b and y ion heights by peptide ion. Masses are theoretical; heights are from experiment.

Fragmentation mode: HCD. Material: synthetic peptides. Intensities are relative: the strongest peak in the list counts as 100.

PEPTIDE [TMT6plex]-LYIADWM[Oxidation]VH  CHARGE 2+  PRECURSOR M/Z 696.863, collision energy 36
156.077 70 y1
255.145 16 y2
343.254 13 b1
402.181 2 y3
506.318 20 b2
588.260 2 y4
619.402 23 b3
690.439 16 b4
805.466 100 b5
991.545 34 b6
1138.580 11 b7
1237.649 3 b8

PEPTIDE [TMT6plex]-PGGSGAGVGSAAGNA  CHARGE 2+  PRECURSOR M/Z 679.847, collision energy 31
204.098 38 y2
261.119 24 y3
332.156 22 y4
384.244 4 b2
403.194 7 y5
441.266 5 b3
490.226 2 y6
528.298 9 b4
547.247 6 y7
585.319 10 b5
646.315 1 y8
656.357 43 b6
703.337 4 y9
713.378 89 b7
812.446 100 b8
869.468 38 b9
956.500 44 b10
1027.537 52 b11
1098.574 38 b12
1155.596 28 b13

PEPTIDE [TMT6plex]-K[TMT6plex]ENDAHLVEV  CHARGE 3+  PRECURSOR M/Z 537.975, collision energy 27
247.129 11 y2
346.197 5 y3
473.274 19 b4^2+
508.792 22 b5^2+
577.322 100 b6^2+
633.864 59 b7^2+
683.398 43 b8^2+
747.919 5 b9^2+

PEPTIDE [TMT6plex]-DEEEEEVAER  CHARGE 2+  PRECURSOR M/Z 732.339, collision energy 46
175.119 100 y1
304.162 7 y2
345.197 43 b1
375.199 13 y3
603.282 51 b3
732.325 72 b4
861.368 71 b5
990.410 56 b6
1089.479 4 b7
1119.480 15 y9

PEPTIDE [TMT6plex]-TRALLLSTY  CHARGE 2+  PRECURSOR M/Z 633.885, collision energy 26
182.081 22 y1
283.129 31 y2
370.161 6 y3
392.766 9 b5^2+
449.308 31 b6^2+
492.824 47 b7^2+
543.348 100 b8^2+
671.440 7 b4
784.524 17 b5
897.608 44 b6
984.640 36 b7
1085.688 12 b8

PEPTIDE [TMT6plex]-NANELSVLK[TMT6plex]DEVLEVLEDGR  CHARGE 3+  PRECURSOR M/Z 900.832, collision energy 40
175.119 13 y1
232.140 100 y2
344.213 26 b1
347.167 16 y3
415.250 12 b2
476.210 5 y4
529.293 14 b3
589.294 8 y5
658.336 32 b4
688.362 15 y6
714.435 6 b9^2+
771.420 16 b5
771.948 19 b10^2+
815.946 4 y12^2+
817.405 7 y7
836.470 24 b11^2+
858.452 21 b6
872.488 7 y13^2+
886.004 13 b12^2+
922.022 2 y14^2+
930.489 12 y8
942.546 8 b13^2+
957.520 12 b7
965.538 3 y15^2+
1007.067 16 b14^2+
1022.080 3 y16^2+
1029.557 10 y9
1056.601 6 b15^2+
1070.604 9 b8
1086.602 1 y17^2+
1143.623 3 y18^2+
1158.600 22 y10
1179.142 2 y19^2+
1235.178 3 b18^2+
1263.689 4 b19^2+
1630.885 3 y12
1743.969 2 y13
1930.069 1 y15

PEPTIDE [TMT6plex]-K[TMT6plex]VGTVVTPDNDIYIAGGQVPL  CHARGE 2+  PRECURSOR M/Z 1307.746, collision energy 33
229.155 43 y2
328.223 7 y3
587.428 12 b1
686.497 9 b2
735.440 5 b10^2+
743.518 3 b3
792.953 100 b11^2+
844.566 6 b4
849.496 90 b12^2+
917.509 6 y9
931.027 99 b13^2+
943.634 15 b5
987.569 43 b14^2+
1023.088 24 b15^2+
1042.703 27 b6
1051.599 9 b16^2+
1080.109 8 b17^2+
1143.750 36 b7
1144.139 17 b18^2+
1193.673 8 b19^2+
1355.830 6 b9
1469.873 2 b10
1584.900 5 b11
1697.984 3 b12
1861.047 1 b13

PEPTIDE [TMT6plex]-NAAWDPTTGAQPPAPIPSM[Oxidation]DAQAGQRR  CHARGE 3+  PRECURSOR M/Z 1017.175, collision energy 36
175.119 9 y1
331.220 1 y2
344.213 10 b1
393.720 38 y7^2+
415.250 12 b2
451.234 2 y8^2+
486.287 19 b3
516.300 1 y4
587.337 2 y5
616.794 3 y11^2+
672.367 12 b4
715.396 2 y6
721.862 2 y13^2+
786.433 17 y7
787.394 100 b5
854.433 8 y16^2+
884.446 3 b6
901.460 2 y8
985.494 7 b7
1086.542 3 b8
1132.066 24 y22^2+
1143.563 4 b9
1214.600 13 b10
1232.580 3 y11
1342.659 22 b11
1442.717 1 y13
1607.802 1 b14

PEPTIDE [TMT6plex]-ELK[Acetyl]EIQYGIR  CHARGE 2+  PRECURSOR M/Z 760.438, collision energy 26
175.119 72 y1
288.203 5 y2
345.224 18 y3
359.213 90 b1
442.768 10 b5^2+
472.297 42 b2
506.797 8 b6^2+
508.288 23 y4
588.329 11 b7^2+
616.840 7 b8^2+
636.346 19 y5
642.402 38 b3
749.430 59 y6
771.445 100 b4
878.473 35 y7
884.529 38 b5
1012.588 40 b6
1048.579 36 y8
1161.663 46 y9
1175.651 17 b7
1232.672 22 b8
1345.756 18 b9

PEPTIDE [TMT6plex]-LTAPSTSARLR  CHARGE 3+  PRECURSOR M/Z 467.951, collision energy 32
175.119 28 y1
288.203 5 y2
301.690 4 y5^2+
343.254 12 b1
352.214 7 y6^2+
395.730 1 y7^2+
444.257 24 y8^2+
444.302 20 b2
479.774 14 y9^2+
515.339 100 b3
530.299 31 y10^2+
557.825 28 b9^2+
602.373 9 y5
614.367 13 b10^2+
699.424 11 b5
703.421 4 y6
790.453 4 y7
800.472 3 b6
887.504 12 y8
958.541 3 y9
1059.591 3 y10